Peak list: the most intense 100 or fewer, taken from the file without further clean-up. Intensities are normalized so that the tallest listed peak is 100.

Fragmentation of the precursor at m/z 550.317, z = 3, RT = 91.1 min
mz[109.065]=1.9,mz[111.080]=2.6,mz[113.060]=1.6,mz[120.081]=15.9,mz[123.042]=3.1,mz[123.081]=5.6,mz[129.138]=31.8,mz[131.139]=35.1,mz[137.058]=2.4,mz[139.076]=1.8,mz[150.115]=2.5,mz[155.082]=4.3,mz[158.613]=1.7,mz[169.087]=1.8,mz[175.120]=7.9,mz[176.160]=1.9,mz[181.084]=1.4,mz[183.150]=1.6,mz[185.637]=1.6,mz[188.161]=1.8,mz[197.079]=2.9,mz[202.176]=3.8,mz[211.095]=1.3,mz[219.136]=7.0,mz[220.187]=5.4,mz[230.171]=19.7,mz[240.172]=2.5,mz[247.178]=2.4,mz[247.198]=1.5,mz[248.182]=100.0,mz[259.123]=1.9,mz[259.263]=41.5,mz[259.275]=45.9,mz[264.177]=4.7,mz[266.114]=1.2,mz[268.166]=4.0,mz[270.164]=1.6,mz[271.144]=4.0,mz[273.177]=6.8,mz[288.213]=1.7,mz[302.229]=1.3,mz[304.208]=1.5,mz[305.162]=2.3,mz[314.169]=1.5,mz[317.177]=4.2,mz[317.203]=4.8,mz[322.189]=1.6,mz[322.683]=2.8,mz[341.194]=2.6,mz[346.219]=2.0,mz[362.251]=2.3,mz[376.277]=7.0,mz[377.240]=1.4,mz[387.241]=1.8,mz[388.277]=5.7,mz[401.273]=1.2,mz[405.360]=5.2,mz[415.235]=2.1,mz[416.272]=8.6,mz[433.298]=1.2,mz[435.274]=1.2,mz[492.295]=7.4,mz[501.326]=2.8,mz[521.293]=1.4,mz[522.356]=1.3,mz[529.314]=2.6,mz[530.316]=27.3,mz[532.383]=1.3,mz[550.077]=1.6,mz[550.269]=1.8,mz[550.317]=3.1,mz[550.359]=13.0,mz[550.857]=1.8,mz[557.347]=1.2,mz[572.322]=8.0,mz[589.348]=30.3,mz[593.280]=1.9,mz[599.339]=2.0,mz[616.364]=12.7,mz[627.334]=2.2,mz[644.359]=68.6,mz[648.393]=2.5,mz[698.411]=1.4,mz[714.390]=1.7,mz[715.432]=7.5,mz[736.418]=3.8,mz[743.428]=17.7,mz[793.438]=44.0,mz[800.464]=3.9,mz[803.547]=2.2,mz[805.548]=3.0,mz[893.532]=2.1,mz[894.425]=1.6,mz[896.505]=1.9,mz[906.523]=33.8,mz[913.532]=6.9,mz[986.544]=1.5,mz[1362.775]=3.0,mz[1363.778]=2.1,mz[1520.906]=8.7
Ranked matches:
  (tmt)-SVNNVLGFPGIFR: 99%
Matched intensity: 53%
Bonds covered: 12 of 12
Neutral mass: 1647.929 Da
Matched peaks:
175.120 → y1
322.189 → y2
435.274 → y3
492.295 → y4
589.348 → y5
736.418 → y6
793.438 → y7
906.523 → y8
317.203 → b1
416.272 → b2
530.316 → b3
644.359 → b4
743.428 → b5
913.532 → b7
305.162 → y2-NH3
572.322 → y5-NH3
627.334 → b4-NH3
896.505 → b7-NH3
388.277 → a2
616.364 → a4
715.432 → a5
550.317 → prec^3
155.082 → internal-PG
268.166 → internal-PGI
415.235 → internal-LGFP
120.081 → Imm-F
230.171 → cleaved tag
129.138 → reporter
131.139 → reporter

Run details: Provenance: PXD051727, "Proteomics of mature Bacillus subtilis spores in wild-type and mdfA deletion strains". Taxon: Bacillus subtilis PY79. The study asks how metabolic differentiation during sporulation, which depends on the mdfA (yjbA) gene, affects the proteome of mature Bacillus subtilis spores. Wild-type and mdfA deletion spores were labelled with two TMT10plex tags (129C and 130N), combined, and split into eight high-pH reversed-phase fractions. Recorded for this sample: strain: PY79; material: mature spores; extract: high pH reversed-phase peptide fraction; fraction: 8. Digestion was done with trypsin. Instrument for these spectra: Orbitrap Fusion.